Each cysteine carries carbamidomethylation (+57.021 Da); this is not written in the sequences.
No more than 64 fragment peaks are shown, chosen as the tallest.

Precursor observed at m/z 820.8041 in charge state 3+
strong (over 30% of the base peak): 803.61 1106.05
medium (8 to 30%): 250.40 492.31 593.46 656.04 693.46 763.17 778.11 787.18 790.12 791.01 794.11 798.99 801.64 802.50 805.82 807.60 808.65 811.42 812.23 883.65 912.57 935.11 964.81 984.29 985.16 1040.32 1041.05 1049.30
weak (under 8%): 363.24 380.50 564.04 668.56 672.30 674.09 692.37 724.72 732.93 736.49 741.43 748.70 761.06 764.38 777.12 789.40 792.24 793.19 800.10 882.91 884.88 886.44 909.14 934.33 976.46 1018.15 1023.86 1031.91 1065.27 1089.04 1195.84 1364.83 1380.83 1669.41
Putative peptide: TALLDAAGVASLLTTAEAVVTEIPK[Label:13C(6)] (prob. 0.90)
Modified residues: a heavy SILAC label on K25
Chemical formula: C103[13C]6H188N26O37
Monoisotopic mass: 2459.3830 Da
Precursor error: +3.0 ppm
Matched intensity: 23%
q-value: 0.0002
Source protein: 60 kDa heat shock protein, mitochondrial (Hspd1, P63038)
Location: 527-551
Neutral mass: 2459.390 Da
Assignments: 250.40 = y2+ +PK[Label:13C(6)]; 363.24 = y3+ +I; 492.31 = y4+ +E; 593.46 = y5+ +T; 692.37 = y6+ +V; 789.40 = y15++; 1031.91 = y21++; 883.65 = b10+; 985.16 = b21++; 1106.05 = b23++ +EI; 1380.83 = b15-H2O+; 1041.05 = b22-H2O++ or b22-NH3++

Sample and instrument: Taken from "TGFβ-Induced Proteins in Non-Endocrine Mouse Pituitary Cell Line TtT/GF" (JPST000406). In terms of species, the sample is from Mus musculus. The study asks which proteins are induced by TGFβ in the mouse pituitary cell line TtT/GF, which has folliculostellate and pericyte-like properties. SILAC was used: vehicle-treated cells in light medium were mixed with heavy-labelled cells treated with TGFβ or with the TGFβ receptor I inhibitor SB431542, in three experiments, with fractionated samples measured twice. Recorded for this sample: strain: TtT/GF; material: cultured cells; silac mix: vehicle (light) and TGFβ (heavy); fraction: fraction 3. Proteolysis was carried out with trypsin. Measurements were performed with LTQ Orbitrap as the instrument. Expect fragment mass errors of up to 0.5 m/z.